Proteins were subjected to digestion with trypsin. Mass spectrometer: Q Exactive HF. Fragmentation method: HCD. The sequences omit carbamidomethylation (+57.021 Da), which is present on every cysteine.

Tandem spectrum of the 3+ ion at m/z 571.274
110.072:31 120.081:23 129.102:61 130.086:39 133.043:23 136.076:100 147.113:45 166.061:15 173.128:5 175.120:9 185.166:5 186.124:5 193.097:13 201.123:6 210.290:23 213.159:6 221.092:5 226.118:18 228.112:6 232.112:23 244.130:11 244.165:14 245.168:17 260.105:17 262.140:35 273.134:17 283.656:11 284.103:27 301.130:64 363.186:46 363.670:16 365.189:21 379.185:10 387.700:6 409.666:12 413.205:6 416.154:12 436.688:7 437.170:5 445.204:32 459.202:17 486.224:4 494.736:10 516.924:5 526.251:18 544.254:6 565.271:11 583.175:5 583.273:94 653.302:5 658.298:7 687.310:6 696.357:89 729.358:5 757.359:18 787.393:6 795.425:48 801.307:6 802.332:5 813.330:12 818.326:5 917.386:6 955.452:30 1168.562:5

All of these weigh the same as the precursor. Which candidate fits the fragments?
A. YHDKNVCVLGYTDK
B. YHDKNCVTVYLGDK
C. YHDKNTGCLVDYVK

A fits best.

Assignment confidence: 0.99
Fragment matches: 110.072 [imm(H)] | 129.102 [y1-H2O] | 130.086 [y1-NH3] | 133.043 [imm(C(cam))] | 136.076 [imm(Y)] | 147.113 [y1] | 185.166 [VL-CO internal] | 193.097 [GY-CO internal] | 213.159 [VL internal] | 221.092 [GY internal] | 232.112 [VC-CO internal] | 244.130 [y2-H2O] | 260.105 [VC internal] | 262.140 [y2] | 273.134 [a2] | 301.130 [b2] | 363.186 [y3] | 379.185 [b6^2+] | 416.154 [b3] | 437.170 [GYTD internal] | 459.202 [b7^2+] | 516.924 [y13^3+] | 526.251 [y4] | 544.254 [b4] | 565.271 [b9^2+] | 583.273 [y5] | 658.298 [b5] | 696.357 [y6] | 757.359 [b6] | 795.425 [y7] | 917.386 [b7] | 955.452 [y8] | 1168.562 [y10]